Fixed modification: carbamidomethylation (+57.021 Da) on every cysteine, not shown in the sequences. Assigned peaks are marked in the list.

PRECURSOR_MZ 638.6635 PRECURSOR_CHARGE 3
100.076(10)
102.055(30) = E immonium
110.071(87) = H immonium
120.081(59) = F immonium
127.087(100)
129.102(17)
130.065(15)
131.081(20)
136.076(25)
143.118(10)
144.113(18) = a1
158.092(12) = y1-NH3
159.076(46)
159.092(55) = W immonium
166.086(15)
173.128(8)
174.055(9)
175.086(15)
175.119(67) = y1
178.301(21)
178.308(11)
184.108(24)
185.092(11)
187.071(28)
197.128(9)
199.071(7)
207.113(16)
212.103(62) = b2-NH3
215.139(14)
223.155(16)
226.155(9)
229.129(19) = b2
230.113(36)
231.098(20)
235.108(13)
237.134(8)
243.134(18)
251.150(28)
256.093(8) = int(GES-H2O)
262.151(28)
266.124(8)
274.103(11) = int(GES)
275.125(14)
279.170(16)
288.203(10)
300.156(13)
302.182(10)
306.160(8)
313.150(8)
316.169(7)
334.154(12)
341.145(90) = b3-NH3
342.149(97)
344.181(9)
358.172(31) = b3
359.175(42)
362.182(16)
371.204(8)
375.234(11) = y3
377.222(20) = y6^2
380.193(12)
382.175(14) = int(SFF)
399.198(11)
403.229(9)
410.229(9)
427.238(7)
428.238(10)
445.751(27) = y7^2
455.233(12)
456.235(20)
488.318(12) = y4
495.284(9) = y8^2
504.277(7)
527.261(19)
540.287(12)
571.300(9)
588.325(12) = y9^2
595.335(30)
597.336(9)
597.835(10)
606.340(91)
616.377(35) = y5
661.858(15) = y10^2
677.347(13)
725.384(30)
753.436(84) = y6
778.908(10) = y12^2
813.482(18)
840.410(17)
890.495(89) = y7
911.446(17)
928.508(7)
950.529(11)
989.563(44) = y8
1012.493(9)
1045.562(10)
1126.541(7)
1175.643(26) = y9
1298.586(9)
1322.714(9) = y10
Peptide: K(carb)GESFFWVHHQLTVR (90%)
PTMs: carbamylation on K1; Elemental formula: C89H128N26O22; Monoisotopic mass: 1912.9697 Da; Neutral mass: 1912.969 Da; Residues the ladder does not order: K1-G2, S4-F5, T13-V14

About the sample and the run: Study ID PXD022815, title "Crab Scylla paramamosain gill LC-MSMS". The analysed material came from Scylla paramamosain. Peptides were produced with trypsin as the protease. Mass spectrometer: Orbitrap Fusion Lumos. Fragmentation method: HCD.